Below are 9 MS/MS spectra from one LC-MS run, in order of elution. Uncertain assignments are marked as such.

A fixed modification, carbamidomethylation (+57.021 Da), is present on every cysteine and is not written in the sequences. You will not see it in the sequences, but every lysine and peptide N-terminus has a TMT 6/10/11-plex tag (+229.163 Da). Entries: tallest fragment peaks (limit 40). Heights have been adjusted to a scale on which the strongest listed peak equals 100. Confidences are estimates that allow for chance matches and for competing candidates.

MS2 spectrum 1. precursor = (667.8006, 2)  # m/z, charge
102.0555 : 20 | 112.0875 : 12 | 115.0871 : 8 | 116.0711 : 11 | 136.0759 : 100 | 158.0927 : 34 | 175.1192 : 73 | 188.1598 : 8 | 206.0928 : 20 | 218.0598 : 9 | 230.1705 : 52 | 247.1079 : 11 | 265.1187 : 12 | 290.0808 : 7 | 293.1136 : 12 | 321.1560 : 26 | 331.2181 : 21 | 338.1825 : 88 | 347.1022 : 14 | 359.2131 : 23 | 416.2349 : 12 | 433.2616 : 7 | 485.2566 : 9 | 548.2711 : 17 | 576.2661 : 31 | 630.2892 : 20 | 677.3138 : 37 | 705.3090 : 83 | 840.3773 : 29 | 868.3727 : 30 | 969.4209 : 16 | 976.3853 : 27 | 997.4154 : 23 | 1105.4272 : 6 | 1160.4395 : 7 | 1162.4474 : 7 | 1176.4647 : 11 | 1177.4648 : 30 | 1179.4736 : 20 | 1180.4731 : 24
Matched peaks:
175.1192  y1
338.1825  y2
630.2892  y4
976.3853  y7
359.2131  b1
416.2349  b2
576.2661  b3
705.3090  b4
868.3727  b5
997.4154  b6
158.0927  y1-NH3
321.1560  y2-NH3
331.2181  a1
548.2711  a3
677.3138  a4
840.3773  a5
969.4209  a6
218.0598  GC internal
265.1187  EY-CO internal
290.0808  CE internal
293.1136  EY internal
347.1022  GCE internal
102.0555  Imm-E
112.0875  Imm-R-NH3
136.0759  Imm-Y
230.1705  whole tag
Top hit: EGCEYEYR
How sure: confident
Not ruled out: none in contention
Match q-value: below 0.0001; Neutral mass: 1333.587 Da

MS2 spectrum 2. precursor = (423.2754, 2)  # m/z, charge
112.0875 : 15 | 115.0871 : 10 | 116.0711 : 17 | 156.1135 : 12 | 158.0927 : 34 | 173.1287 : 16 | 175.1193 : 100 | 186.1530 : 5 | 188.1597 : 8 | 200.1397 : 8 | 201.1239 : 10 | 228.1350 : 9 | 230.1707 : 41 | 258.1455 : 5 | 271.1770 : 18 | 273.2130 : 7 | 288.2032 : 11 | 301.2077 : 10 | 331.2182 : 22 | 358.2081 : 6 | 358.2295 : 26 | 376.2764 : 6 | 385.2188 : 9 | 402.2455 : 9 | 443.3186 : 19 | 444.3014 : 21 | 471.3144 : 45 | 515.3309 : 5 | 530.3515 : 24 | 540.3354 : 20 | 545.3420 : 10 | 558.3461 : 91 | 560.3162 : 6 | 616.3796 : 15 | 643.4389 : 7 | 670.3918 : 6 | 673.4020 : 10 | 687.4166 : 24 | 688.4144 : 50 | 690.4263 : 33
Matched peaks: no ion series assigned
Top hit: unidentified
Neutral mass: 844.536 Da

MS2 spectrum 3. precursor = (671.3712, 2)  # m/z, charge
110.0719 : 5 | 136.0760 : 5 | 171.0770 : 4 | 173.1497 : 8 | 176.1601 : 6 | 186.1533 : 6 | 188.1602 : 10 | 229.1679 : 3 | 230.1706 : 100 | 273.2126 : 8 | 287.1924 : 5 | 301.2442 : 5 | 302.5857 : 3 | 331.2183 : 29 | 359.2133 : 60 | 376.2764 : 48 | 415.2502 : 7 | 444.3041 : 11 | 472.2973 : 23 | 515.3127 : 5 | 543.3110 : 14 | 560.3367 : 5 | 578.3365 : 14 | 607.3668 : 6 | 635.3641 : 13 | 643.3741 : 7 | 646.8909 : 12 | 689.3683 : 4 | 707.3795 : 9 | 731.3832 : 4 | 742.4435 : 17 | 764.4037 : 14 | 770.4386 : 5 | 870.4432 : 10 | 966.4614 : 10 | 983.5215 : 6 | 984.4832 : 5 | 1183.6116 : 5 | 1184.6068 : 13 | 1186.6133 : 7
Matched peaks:
376.2764  y1
578.3365  y3
707.3795  y4
870.4432  y5
983.5215  y6
359.2133  b1
472.2973  b2
635.3641  b3
764.4037  b4
966.4614  b6
689.3683  y4-H2O
331.2183  a1
444.3041  a2
607.3668  a3
136.0760  Imm-Y
230.1706  whole tag
Top hit: EIYESDK
How sure: confident
Not ruled out: none in contention
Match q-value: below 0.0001; Neutral mass: 1340.728 Da

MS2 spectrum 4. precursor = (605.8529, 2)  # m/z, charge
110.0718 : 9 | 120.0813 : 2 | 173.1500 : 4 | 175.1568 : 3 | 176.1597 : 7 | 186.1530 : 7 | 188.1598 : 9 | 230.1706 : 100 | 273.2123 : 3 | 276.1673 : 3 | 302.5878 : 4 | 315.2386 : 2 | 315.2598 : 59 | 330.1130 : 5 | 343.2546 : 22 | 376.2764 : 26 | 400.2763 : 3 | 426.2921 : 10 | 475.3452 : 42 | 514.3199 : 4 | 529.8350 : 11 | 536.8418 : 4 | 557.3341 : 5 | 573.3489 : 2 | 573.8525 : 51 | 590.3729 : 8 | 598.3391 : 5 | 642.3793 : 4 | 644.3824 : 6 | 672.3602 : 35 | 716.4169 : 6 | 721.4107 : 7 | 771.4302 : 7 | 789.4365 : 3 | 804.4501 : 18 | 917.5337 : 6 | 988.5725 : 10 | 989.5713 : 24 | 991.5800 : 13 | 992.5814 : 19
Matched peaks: no ion series assigned
Top hit: no confident match
Neutral mass: 1209.691 Da

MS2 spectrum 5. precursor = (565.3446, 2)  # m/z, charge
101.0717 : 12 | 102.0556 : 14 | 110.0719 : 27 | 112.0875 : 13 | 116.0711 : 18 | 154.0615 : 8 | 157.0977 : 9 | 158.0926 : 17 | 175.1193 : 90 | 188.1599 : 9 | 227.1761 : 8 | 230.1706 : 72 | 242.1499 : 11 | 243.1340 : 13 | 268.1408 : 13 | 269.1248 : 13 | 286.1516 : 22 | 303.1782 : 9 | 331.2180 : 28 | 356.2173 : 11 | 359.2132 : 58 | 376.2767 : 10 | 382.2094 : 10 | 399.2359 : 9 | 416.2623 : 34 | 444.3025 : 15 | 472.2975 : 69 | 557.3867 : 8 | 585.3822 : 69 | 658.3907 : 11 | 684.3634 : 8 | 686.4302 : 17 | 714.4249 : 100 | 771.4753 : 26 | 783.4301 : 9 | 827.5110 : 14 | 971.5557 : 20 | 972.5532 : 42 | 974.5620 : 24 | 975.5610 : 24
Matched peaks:
175.1193  y1
303.1782  y2
416.2623  y3
658.3907  y5
771.4753  y6
359.2132  b1
472.2975  b2
585.3822  b3
714.4249  b4
827.5110  b5
158.0926  y1-NH3
286.1516  y2-NH3
399.2359  y3-NH3
331.2180  a1
444.3025  a2
557.3867  a3
686.4302  a4
227.1761  LL internal
242.1499  LQ internal
243.1340  LE internal
356.2173  LLE internal
101.0717  Imm-Q
102.0556  Imm-E
112.0875  Imm-R-NH3
230.1706  whole tag
Top hit: ELLELQR
How sure: confident
Not ruled out: none in contention
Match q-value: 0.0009; Neutral mass: 1128.675 Da

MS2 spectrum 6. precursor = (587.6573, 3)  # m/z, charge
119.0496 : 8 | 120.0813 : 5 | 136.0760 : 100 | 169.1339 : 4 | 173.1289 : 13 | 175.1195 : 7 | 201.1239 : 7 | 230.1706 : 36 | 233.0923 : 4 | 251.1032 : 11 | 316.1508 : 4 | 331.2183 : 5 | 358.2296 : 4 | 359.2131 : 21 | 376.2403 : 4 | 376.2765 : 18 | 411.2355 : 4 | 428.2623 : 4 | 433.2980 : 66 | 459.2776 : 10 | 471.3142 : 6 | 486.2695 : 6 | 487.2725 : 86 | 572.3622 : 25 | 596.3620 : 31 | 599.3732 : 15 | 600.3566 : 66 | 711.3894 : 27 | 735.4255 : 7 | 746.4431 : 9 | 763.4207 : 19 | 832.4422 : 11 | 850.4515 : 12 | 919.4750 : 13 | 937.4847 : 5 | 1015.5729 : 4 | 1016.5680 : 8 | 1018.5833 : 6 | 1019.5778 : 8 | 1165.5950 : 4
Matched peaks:
376.2765  y1
433.2980  y2
596.3620  y3
711.3894  y4
359.2131  b1
487.2725  b2
600.3566  b3
763.4207  b4
850.4515  b5
937.4847  b6
1165.5950  b8
832.4422  b5-H2O
919.4750  b6-H2O
331.2183  a1
459.2776  a2
572.3622  a3
735.4255  a4
173.1289  SL-CO internal
201.1239  SL internal
233.0923  YS-H2O internal
251.1032  YS internal
316.1508  SLD internal
136.0760  Imm-Y
230.1706  whole tag
Top hit: EQIYSSLDYGK
How sure: confident
Not ruled out: none in contention
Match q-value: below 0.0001; Neutral mass: 1759.950 Da

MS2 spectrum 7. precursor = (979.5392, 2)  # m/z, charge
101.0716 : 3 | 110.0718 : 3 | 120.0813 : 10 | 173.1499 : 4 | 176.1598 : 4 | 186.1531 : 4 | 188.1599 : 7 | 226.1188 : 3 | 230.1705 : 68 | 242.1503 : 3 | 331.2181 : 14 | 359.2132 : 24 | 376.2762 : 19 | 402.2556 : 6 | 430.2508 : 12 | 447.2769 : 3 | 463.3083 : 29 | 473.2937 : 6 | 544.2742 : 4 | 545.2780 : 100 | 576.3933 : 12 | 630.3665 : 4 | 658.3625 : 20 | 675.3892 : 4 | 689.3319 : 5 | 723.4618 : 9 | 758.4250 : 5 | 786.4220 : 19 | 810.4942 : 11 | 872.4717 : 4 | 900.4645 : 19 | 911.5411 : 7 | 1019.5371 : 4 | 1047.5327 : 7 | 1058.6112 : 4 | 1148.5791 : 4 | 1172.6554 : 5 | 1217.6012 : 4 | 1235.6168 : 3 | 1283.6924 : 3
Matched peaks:
376.2762  y1
463.3083  y2
576.3933  y3
723.4618  y4
810.4942  y5
911.5411  y6
1058.6112  y7
1172.6554  y8
359.2132  b1
430.2508  b2
545.2780  b3
658.3625  b4
786.4220  b5
900.4645  b6
1047.5327  b7
1148.5791  b8
1235.6168  b9
1283.6924  y9-NH3
1217.6012  b9-H2O
331.2181  a1
402.2556  a2
630.3665  a4
758.4250  a5
872.4717  a6
1019.5371  a7
242.1503  IQ internal
101.0716  Imm-Q
120.0813  Imm-F
230.1705  whole tag
Top hit: EADIQNFTSFISK
How sure: confident
Not ruled out: none in contention
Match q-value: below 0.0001; Neutral mass: 1957.064 Da

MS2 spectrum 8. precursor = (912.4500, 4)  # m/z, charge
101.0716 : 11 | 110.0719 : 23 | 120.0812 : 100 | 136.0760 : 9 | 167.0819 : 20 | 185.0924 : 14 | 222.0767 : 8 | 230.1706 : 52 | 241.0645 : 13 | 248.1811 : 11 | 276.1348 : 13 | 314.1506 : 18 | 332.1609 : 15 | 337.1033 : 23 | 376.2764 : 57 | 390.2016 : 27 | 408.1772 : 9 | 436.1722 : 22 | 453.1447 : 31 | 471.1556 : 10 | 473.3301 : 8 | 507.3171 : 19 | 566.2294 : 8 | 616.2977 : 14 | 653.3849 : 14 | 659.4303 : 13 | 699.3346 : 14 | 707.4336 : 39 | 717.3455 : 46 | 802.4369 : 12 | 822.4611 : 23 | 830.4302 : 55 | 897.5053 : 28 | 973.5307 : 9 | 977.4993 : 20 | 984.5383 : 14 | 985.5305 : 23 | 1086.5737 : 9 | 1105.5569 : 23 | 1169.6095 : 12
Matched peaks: no ion series assigned
Top hit: no reliable match
Neutral mass: 3645.771 Da
Several fragments fit a peptide of similar m/z: CPETLFQPSFIGMESAGIHETTYNSIMK (4+, m/z 912.46): y1 376.2764, y2 507.3171, b3 616.2977, y4 707.4336, b4 717.3455, b5 830.4302, b6 977.4993, y6 984.5383, b7 1105.5569

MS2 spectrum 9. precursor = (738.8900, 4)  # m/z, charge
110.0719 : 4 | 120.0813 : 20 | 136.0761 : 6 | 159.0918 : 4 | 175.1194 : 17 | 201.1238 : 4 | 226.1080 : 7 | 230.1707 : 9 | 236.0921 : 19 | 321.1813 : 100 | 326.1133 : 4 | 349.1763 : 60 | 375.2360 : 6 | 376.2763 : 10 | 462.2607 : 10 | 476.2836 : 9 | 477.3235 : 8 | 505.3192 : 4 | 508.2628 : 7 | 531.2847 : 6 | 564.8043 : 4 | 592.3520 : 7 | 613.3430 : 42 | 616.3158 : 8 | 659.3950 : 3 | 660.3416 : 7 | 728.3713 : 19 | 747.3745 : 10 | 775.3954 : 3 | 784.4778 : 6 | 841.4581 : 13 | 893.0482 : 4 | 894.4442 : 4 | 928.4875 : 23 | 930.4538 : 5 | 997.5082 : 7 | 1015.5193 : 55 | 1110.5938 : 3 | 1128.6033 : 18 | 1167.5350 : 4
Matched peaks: no ion series assigned
Top hit: unknown
Neutral mass: 2951.531 Da

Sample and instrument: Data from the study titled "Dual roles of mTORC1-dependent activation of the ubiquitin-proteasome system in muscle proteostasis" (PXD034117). Organism of origin: Mus musculus. The proteins underwent trypsin digestion. Instrument = Q Exactive HF.